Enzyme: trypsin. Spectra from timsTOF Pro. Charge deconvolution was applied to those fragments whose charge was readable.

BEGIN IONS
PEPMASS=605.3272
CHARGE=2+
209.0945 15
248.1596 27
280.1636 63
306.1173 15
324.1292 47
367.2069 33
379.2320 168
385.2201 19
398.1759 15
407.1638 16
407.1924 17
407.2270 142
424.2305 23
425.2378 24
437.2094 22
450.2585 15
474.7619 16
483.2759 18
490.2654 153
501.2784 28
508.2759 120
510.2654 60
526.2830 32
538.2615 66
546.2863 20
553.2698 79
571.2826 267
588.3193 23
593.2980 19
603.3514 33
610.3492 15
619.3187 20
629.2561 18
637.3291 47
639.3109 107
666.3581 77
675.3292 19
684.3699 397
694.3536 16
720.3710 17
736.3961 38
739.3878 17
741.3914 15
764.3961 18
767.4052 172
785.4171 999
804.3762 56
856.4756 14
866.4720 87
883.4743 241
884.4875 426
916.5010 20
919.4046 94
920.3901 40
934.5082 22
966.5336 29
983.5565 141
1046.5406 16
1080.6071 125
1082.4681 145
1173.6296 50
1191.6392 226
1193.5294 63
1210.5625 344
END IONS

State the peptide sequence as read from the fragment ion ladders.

The precursor appears at m/z 605.3272 with charge 2+; its neutral mass is 1208.640 Da.

Beginning at water plus a proton (19.018), read the y ions from the C-terminus:
y2 248.1596: +229.1418 = a gap, perhaps K + T
y3 385.2201: +137.0605 = H
y 571.2826: +186.0625 = a gap, perhaps W, or A + D, or E + G
y 684.3699: +113.0873 = L/I
y 785.4171: +101.0472 = T
y 884.4875: +99.0704 = V
y 983.5565: +99.0690 = V
y 1080.6071: +97.0506 = P
From the last y ion to the whole peptide (MH+): 129.04 = E

The b-ion series, read from the N-terminus, with a start of 1.007 (one proton):
b 425.2378: +424.2305 = unidentified residues
b 526.2830: +101.0452 = T

From these steps alone: EPVVTL{186.0625}H{229.1418}. Any L could be I.

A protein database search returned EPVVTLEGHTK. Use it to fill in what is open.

186.0625 Da is EG, whose residues add up to 186.064.
229.1418 Da is TK, whose residues add up to 229.143.
Total: 1208.640 Da calculated, 1208.640 Da from the precursor.

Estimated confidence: high
Explained peaks: y2 at 248.16 | y3 at 385.22 | y5 at 571.28 | y6 at 684.37 | y7 at 785.42 | y8 at 884.49 | y9 at 983.56 | y10 at 1080.61 | b4 at 425.24 | b5 at 526.28 | y3-18 at 367.21 | y4-18 at 424.23 | y5-18 at 553.27 | y6-18 at 666.36 | y7-18 at 767.41 | y8-18 at 866.47 | y9-17 at 966.53 | y9-18(2+) at 483.28 | b2-18 at 209.09 | b4-18 at 407.23 | b5-18 at 508.28 | int(EGH) at 324.13